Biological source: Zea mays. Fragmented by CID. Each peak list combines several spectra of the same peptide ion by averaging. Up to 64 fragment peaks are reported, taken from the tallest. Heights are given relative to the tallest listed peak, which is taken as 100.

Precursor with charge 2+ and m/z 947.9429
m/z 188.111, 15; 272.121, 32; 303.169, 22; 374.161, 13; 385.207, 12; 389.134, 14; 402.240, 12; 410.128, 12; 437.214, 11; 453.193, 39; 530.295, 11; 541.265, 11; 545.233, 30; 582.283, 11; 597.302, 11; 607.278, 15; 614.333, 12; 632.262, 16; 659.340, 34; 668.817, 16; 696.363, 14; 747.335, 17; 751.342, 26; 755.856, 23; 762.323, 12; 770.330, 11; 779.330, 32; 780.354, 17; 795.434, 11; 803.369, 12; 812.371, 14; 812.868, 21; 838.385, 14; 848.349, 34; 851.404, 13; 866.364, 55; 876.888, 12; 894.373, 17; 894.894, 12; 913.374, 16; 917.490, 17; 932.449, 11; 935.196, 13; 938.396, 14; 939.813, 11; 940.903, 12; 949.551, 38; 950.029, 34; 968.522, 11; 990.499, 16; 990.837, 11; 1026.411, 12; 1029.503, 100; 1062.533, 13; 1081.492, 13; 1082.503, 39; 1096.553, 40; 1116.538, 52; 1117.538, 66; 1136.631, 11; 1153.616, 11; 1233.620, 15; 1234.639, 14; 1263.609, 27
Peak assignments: 303.169 y2 | 402.240 y3 | 530.295 y4 | 659.340 y5 | 932.449 y7 | 1029.503 y8 | 1116.538 y9 | 1263.609 y10 | 812.371 y13²⁺ | 272.121 b3 | 385.207 b4 | 545.233 b5 | 632.262 b6 | 779.330 b7 | 866.364 b8 | 803.369 y13-H2O²⁺ | 848.349 b8-H2O | 751.342 a7 | 812.868 y13²⁺ iso1 | 1117.538 y9 iso1
Match: DGVLC[Carbamidomethyl]SFSPC[Carbamidomethyl]IEQVQR [0.99]
Modified residues: carbamidomethylation on C5 and carbamidomethylation on C10 | Monoisotopic mass: 1893.8713 Da | Matched intensity: 47% | Residues whose order the peaks leave open: D1-V3, C10-I11, Q15-R16